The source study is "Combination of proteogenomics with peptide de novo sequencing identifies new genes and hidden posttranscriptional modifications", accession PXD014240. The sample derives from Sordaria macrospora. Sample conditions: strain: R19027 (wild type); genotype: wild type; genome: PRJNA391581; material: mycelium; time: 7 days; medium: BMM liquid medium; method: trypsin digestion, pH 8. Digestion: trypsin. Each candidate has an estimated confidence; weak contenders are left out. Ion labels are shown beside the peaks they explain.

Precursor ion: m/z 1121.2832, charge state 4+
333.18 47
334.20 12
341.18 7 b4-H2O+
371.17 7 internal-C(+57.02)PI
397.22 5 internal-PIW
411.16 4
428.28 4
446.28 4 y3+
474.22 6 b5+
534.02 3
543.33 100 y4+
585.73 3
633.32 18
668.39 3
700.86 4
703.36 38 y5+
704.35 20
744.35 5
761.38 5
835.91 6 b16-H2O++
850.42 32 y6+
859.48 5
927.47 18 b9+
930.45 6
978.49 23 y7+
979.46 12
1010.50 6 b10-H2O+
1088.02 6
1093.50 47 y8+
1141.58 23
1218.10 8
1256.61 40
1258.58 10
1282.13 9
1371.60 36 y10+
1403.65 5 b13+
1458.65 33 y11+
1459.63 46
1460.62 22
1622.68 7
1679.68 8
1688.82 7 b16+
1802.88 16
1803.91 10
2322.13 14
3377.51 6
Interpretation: SALSDPDKITLDM(+15.99)ATLIKEDFLQQNGYSDYDQFC(+57.02)PIWK (90%)
Theoretical neutral mass: 4481.1083 Da
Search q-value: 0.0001
Protein's organism: Sordaria macrospora
Neutral mass: 4481.104 Da